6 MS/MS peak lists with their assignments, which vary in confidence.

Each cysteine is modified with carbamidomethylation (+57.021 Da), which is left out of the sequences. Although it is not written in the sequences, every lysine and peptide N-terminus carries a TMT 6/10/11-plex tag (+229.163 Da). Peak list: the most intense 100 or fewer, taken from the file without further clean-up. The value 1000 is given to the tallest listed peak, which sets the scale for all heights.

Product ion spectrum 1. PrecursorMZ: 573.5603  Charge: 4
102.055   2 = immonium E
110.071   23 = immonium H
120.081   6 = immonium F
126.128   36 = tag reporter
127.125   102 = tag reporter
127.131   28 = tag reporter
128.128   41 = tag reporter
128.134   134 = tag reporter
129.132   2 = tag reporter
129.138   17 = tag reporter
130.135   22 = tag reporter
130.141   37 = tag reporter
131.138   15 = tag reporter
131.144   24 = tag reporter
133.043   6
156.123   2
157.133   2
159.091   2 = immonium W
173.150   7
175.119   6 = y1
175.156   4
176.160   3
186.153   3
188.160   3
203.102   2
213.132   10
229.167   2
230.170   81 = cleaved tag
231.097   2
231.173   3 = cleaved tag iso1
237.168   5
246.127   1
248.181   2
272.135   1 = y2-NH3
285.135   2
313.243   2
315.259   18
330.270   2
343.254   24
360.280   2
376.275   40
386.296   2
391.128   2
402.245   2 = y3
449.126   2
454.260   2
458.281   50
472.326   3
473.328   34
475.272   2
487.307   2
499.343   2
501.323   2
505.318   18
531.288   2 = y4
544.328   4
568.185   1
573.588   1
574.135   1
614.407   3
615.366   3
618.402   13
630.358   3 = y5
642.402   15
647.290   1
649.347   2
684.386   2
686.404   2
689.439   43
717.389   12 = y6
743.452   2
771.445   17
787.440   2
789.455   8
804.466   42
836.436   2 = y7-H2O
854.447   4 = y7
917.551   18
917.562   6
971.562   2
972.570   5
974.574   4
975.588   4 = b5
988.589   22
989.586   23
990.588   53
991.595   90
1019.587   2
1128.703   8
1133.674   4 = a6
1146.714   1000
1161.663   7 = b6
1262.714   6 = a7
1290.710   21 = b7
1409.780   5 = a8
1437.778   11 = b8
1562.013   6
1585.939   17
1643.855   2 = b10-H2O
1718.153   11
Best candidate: TTEKGWEFHSVELNR 60%; or other 40%

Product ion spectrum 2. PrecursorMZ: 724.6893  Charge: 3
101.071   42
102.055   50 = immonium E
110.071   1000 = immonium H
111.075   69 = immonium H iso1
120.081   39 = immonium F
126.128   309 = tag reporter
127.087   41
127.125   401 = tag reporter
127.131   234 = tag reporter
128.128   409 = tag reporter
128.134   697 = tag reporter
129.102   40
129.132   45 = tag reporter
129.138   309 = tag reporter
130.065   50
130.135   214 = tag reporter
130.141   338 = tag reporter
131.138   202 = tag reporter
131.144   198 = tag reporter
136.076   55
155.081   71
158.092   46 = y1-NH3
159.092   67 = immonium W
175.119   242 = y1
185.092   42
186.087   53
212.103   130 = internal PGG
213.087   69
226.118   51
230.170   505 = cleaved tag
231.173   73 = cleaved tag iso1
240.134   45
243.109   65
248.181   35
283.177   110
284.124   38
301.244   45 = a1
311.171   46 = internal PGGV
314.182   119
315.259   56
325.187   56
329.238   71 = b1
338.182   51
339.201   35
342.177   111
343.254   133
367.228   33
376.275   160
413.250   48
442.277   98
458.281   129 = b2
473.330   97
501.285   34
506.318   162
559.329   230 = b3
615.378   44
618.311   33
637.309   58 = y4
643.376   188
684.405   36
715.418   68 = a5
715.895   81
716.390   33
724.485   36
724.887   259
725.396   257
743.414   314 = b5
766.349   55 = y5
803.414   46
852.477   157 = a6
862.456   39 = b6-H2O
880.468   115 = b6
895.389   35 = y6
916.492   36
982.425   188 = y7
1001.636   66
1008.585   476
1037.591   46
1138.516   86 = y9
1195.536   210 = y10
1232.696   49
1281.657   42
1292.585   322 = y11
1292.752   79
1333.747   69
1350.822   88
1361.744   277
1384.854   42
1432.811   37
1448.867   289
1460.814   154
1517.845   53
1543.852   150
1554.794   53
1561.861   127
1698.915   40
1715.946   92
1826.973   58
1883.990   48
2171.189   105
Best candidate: VETPSHPGGVSEEFWER 99%
Modifications: only the fixed ones | Chemical formula: C94[13C]4H143N24[15N]O31 | Taxon: Homo sapiens | Order not fixed by the main ion series: P4-S5, G9-V10, F14-E16

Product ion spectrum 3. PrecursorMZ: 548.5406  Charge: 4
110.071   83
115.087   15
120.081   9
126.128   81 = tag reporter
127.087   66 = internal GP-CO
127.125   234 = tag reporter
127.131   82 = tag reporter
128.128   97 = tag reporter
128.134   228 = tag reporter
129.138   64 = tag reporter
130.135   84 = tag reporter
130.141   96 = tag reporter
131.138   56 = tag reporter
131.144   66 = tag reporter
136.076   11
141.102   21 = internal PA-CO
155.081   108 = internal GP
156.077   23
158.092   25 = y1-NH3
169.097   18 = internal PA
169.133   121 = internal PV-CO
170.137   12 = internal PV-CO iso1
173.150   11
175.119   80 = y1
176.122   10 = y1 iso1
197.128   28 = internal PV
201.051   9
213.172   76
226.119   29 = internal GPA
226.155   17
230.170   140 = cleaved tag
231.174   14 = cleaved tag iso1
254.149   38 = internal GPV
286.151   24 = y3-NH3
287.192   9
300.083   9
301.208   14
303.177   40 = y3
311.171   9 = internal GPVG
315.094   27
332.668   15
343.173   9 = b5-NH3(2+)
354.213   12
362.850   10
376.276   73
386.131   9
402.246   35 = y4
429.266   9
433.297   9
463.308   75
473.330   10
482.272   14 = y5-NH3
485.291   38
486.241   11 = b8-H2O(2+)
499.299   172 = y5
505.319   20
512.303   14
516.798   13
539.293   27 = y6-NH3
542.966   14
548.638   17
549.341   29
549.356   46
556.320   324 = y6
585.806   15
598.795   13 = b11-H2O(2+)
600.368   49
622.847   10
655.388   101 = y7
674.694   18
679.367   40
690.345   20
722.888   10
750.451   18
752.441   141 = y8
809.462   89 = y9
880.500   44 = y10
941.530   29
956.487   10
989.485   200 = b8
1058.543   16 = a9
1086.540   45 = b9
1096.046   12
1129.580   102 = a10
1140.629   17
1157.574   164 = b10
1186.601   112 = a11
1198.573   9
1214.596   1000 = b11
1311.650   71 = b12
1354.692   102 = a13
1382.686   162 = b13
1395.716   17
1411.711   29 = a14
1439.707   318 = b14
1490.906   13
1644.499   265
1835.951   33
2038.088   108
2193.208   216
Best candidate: SGDRGETGPAGPAGPVGPVGAR 99%
Modifications: only the fixed ones | Chemical formula: C89[13C]4H152N29[15N]O31 | Taxon: Homo sapiens | Order not fixed by the main ion series: S1-G8, G20-A21

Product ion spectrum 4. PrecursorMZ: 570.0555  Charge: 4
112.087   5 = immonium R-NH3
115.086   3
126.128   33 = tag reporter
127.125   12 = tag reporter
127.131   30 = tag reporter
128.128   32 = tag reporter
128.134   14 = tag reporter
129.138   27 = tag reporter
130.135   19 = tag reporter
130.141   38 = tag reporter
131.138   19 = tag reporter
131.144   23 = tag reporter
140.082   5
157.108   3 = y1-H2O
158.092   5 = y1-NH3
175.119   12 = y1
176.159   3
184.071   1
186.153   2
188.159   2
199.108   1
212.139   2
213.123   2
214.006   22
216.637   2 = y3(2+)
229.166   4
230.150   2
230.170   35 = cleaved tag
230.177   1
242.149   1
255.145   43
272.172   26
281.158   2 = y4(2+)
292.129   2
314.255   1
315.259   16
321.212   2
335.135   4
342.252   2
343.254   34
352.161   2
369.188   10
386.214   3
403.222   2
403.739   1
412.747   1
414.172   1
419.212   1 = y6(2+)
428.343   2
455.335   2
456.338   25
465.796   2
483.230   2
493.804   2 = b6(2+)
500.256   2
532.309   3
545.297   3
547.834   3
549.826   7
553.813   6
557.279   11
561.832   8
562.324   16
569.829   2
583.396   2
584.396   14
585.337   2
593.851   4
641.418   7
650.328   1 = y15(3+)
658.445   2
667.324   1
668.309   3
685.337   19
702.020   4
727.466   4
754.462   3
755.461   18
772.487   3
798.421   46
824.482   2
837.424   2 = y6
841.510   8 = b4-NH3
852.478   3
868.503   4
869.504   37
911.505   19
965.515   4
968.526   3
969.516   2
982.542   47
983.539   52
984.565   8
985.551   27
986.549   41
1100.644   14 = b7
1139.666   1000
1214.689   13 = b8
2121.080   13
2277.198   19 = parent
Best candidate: VDKGAGNNPEFEETRR 60%; or other 40%

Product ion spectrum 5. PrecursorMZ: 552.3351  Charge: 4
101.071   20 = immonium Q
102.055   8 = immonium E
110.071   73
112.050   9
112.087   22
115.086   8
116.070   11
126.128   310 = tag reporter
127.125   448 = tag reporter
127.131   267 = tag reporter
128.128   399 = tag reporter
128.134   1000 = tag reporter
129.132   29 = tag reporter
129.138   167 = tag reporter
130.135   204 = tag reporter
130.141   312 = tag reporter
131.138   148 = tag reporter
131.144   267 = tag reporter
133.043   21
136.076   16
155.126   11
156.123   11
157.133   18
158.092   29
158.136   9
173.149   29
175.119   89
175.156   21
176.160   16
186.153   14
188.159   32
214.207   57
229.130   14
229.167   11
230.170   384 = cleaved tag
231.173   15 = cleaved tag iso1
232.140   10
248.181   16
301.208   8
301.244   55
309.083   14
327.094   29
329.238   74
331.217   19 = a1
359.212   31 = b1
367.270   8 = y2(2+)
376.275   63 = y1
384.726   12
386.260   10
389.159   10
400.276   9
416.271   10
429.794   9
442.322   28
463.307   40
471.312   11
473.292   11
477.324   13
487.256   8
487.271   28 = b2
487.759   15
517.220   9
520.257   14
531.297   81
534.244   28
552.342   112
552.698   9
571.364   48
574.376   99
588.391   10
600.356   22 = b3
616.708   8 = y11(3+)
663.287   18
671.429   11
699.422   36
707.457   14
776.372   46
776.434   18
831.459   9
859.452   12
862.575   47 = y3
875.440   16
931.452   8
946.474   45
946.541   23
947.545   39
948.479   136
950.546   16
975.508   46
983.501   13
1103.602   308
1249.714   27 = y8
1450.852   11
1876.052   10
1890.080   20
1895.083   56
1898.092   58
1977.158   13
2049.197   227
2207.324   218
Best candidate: EQIKGGTGDEKK 90%
Modifications: only the fixed ones | Chemical formula: C85[13C]16H172N20[15N]4O29 | Taxon: Homo sapiens | Order not fixed by the main ion series: G5-D9

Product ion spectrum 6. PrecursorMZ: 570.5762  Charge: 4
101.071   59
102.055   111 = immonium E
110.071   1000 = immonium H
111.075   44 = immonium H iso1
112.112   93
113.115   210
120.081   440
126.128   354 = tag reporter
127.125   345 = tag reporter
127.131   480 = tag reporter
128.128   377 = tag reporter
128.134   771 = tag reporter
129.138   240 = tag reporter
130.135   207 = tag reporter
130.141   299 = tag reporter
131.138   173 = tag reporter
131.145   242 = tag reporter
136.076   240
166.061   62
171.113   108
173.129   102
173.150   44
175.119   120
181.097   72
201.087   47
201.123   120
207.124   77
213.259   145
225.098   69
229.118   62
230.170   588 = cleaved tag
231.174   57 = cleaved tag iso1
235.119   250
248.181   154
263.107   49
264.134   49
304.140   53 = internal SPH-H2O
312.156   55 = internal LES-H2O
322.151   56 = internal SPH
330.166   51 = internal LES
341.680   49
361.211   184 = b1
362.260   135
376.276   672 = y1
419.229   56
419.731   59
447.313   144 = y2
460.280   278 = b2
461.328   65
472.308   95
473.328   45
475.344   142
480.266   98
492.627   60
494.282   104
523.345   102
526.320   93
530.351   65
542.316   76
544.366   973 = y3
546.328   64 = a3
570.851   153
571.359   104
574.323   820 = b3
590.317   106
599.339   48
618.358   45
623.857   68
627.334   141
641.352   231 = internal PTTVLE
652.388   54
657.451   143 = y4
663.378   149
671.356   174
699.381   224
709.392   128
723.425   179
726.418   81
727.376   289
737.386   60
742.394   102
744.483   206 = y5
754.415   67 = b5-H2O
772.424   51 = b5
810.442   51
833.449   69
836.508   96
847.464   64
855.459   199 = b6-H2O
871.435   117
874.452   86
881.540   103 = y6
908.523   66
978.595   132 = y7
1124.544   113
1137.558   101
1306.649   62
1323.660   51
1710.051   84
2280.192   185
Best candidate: MVNPTTVLESPHSLPAK 99%
Modifications: only the fixed ones | Chemical formula: C96[13C]8H173N23[15N]2O29S | Taxon: Homo sapiens | Order not fixed by the main ion series: P4-T5, T6-S10

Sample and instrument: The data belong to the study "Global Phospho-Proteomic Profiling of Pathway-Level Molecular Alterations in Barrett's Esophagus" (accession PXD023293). Origin (species): Homo sapiens. Proteolysis: trypsin. Mass spectrometer: Q Exactive HF-X. The peak lists were processed by MaxQuant, which moves fragments of known charge to their 1+ m/z.